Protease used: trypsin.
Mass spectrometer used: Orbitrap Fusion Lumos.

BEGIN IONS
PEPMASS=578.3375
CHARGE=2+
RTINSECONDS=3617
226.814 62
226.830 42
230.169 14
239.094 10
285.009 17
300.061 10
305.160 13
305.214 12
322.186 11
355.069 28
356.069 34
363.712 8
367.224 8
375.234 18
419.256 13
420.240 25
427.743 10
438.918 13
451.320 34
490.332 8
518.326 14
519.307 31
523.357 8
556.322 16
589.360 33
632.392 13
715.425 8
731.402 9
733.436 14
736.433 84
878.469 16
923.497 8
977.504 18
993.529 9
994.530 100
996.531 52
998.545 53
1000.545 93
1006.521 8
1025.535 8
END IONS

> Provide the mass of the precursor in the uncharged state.
1154.660 Da [(m/z − 1.00728) × 2].

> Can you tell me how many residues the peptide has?
It has 7 residues.

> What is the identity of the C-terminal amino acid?
Arginine [R].

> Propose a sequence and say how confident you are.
{"[+304.2071]-DVITTFR": "98%"}

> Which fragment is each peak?
y(2)-NH3 at 305.160, tag ion at 305.214, y(2) at 322.186, b(1) at 420.240, b(2) at 519.307, b(3) at 632.392, b(4)-H2O at 715.425, b(4) at 733.436, y(6) at 736.433
Likely also present: [+304.2071]-NVAHQFQLDSLR, charge 3, m/z 577.99; its peaks: y(3) at 375.234, b(2) at 518.326, b(3) at 589.360, y(6) at 731.402, y(7) at 878.469, y(8) at 1006.521